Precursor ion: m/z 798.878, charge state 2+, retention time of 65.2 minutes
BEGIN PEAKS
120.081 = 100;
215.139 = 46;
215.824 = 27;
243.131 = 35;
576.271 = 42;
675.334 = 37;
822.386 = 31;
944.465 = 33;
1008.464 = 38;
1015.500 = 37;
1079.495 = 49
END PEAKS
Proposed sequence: LEQFAWM[Oxidation]VSAENR [99%]
Formula: C70H105N19O22S; Intensity explained: 87%; Bonds covered: 6 of 12; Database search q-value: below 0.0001; Neutral mass: 1595.741 Da
What each peak is:
576.271 y(5)
675.334 y(6)
822.386 y(7)
1008.464 y(8)
1079.495 y(9)
243.131 b(2)
1015.500 y(9)-64
215.139 a(2)
120.081 Imm-F

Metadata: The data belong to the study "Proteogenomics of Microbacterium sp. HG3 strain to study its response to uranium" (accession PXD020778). Organism(s): Microbacterium sp. Recorded for this sample: strain: HG3. Proteolysis was carried out with trypsin. The measurements were made on Q Exactive HF.